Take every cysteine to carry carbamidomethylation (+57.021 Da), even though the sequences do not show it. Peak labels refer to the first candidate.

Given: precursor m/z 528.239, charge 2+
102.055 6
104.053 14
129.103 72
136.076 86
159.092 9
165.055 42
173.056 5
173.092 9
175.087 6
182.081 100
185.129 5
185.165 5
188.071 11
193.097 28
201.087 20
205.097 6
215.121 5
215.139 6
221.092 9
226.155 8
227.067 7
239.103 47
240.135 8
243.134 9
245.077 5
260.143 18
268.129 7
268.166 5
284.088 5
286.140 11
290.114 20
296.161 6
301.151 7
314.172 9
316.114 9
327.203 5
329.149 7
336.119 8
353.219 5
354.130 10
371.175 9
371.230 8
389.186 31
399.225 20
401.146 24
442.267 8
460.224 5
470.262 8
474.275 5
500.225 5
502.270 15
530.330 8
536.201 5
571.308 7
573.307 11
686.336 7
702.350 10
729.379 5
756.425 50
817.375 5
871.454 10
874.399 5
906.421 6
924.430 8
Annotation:
182.081 → y1 +Y
239.103 → y2 +G
354.130 → y3 +D
924.430 → y8
260.143 → b2 +MK
389.186 → b3 +E
502.270 → b4 +L
573.307 → b5 +A
702.350 → b6 +E
817.375 → b7 +D
874.399 → b8 +G
221.092 → y2-H2O
336.119 → y3-H2O
536.201 → y5-H2O
906.421 → y8-H2O
371.175 → b3-H2O
474.275 → a4
173.056 → internal DG
173.092 → internal AE-CO
185.129 → internal LA
201.087 → internal AE
215.139 → internal EL-CO
227.067 → internal ED-H2O
243.134 → internal EL
245.077 → internal ED
296.161 → internal ELA-H2O
314.172 → internal ELA
316.114 → internal AED
353.219 → internal KEL-H2O
371.230 → internal KEL
442.267 → internal KELA
102.055 → immonium E
104.053 → immonium M
136.076 → immonium Y
Best hit: MKELAEDGY [0.99]
Mods: none | Molecular formula: C45H70N10O17S | Calculated monoisotopic mass: 1054.4641 Da | Cleavages seen: 8 of 8 | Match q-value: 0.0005 | Protein's organism: Caenorhabditis elegans | Neutral mass: 1054.463 Da

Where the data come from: The sample under study is from Caenorhabditis elegans. Experimental condition: strain: syp-4::ha(ie29); gfp::cosa-1(meIs8); genotype: HA-tagged SYP-4, GFP-tagged COSA-1; material: meiotic nuclei from germline; time: young adult (48 hours after L1); medium: peptone-enriched nematode growth medium with E. coli OP50; treatment: bait: anti-HA antibody (SYP-4::HA); extract: anti-HA immunoprecipitation, in-gel digestion. Digestion of the proteins employed chymotrypsin.